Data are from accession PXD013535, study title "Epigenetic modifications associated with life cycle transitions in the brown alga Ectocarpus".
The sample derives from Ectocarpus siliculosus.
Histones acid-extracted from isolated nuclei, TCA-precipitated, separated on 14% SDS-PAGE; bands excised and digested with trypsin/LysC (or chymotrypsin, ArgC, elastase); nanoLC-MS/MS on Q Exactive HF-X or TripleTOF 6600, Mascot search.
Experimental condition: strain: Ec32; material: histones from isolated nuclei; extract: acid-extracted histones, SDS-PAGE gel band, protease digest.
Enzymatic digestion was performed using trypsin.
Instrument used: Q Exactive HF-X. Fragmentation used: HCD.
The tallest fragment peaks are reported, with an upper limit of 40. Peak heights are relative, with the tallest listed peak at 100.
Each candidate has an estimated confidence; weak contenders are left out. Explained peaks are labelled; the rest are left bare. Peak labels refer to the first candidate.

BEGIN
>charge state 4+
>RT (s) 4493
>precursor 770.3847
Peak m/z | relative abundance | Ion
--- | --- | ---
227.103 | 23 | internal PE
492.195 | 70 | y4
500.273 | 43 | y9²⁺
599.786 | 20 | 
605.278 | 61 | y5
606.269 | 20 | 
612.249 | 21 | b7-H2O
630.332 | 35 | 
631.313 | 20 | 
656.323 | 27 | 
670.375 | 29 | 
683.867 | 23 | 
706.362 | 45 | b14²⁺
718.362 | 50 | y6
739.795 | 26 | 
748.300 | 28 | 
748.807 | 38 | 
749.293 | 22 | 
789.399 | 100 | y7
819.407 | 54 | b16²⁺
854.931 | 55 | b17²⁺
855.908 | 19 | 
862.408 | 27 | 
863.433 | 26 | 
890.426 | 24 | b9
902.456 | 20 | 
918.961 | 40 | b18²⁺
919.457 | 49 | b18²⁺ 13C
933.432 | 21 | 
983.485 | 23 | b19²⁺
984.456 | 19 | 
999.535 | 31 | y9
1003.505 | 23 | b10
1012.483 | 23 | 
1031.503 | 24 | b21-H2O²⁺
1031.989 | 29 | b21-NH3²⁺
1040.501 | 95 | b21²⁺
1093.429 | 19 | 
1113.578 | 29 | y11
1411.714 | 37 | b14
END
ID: FSGGSHGFIIGHITPEAQEGGPIALLKDDD
Conf.: 0.90
Chemical formula: C137H208N36O45
Monoisotopic mass: 3077.5094 Da
Mass error: +0.1 ppm
Bonds covered: 12 of 29
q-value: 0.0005
Organism: Ectocarpus siliculosus